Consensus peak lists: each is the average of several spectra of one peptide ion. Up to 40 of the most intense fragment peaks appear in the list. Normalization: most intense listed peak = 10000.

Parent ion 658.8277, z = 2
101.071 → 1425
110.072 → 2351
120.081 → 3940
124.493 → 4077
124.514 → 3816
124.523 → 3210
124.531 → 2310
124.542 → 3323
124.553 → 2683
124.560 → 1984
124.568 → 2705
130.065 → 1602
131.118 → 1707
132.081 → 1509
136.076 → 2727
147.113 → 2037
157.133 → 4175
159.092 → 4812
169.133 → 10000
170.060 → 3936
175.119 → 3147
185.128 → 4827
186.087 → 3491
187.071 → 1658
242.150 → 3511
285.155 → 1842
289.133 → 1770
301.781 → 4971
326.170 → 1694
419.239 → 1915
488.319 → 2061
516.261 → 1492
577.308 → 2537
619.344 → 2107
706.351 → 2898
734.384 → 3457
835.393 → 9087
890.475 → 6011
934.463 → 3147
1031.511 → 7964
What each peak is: [(175.12, "y(1)"), (419.24, "y(3)"), (577.31, "y(5)"), (706.35, "y(6)"), (835.39, "y(7)"), (934.46, "y(8)"), (1031.51, "y(9)"), (516.26, "y(9)^2+"), (187.07, "b(2)"), (326.17, "internal-PVE"), (120.08, "immonium F")]
Proposed peptides:
1) ADVPVEESAPFR (0.99)
Mods: none | Chemical formula: C58H89N15O20 | Calculated monoisotopic mass: 1315.6408 Da | Matched intensity: 29% | Backbone bonds with an ion: 8 of 11 | Order not shown by the fragments: A1-D2, S8-A9, P10-F11

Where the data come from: The analysed material came from Escherichia coli. Fragmentation technique: HCD.